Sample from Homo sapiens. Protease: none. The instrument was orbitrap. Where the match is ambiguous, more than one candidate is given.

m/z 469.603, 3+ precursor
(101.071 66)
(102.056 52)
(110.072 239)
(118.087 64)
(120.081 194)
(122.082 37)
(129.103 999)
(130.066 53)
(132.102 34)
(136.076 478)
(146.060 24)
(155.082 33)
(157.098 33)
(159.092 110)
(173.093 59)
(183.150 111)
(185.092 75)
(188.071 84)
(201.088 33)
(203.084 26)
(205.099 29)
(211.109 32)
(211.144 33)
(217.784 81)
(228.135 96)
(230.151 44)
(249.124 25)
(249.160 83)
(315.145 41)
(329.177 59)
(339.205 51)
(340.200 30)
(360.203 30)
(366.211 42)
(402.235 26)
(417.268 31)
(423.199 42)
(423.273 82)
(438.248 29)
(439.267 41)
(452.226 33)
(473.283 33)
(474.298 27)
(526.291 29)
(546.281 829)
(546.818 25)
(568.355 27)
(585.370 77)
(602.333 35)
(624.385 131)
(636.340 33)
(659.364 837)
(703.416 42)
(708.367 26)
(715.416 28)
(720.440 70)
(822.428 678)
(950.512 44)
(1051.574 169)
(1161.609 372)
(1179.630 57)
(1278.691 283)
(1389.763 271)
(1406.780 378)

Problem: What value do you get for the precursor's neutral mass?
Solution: Evaluating 3 × (m/z − 1.00728) gives 1405.787 Da.

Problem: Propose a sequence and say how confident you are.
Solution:
#1 KVQTKYLGRQW | high, 99%

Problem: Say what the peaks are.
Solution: 101.071 imm Q, 136.076 imm Y, 159.092 imm W, 205.099 y1, 211.144 b2-NH3, 228.135 internal VQ, 230.151 internal TK, 315.145 y2-H2O, 339.205 b3-NH3, 366.211 b6-NH3++, 439.267 b4-H2O, 526.291 y8++, 546.281 y4, 568.355 b5-NH3, 585.370 b5, 659.364 y5, 822.428 y6, 950.512 y7, 1051.574 y8, 1161.609 y9-H2O, 1179.630 y9, 1278.691 y10